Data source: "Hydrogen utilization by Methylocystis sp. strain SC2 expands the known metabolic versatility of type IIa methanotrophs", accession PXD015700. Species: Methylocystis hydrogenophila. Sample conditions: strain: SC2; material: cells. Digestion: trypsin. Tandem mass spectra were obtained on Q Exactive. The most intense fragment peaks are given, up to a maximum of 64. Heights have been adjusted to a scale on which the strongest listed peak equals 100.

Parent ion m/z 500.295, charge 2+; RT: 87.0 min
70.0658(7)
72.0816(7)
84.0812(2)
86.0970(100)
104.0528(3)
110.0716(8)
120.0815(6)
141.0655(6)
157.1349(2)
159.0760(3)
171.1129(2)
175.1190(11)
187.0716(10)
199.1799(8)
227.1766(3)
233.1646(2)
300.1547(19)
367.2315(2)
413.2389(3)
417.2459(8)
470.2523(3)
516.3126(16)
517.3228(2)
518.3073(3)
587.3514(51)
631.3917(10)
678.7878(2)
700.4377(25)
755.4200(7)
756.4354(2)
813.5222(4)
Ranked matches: {"ADLLAVLER": 0.99}
Monoisotopic mass: 998.5760 Da
Share of listed intensity explained: 80%
Backbone bonds with an ion: 6 of 8
Protein match: Serine acetyltransferase (cysE, A0A3G8M5Q3)
Residues: 95-103
Measured neutral mass: 998.575 Da
Peaks accounted for:
70.0658(7) <unknown>
72.0816(7) <imm. V>
84.0812(2) <unknown>
86.0970(100) <imm. L/I>
104.0528(3) <unknown>
110.0716(8) <unknown>
120.0815(6) <unknown>
141.0655(6) <unknown>
157.1349(2) <unknown>
159.0760(3) <a2>
171.1129(2) <internal AV>
175.1190(11) <y1>
187.0716(10) <b2>
199.1799(8) <internal LL-CO>
227.1766(3) <internal LL>
233.1646(2) <unknown>
300.1547(19) <b3>
367.2315(2) <unknown>
413.2389(3) <b4>
417.2459(8) <y3>
470.2523(3) <unknown>
516.3126(16) <y4>
517.3228(2) <unknown>
518.3073(3) <unknown>
587.3514(51) <y5>
631.3917(10) <unknown>
678.7878(2) <unknown>
700.4377(25) <y6>
755.4200(7) <unknown>
756.4354(2) <unknown>
813.5222(4) <y7>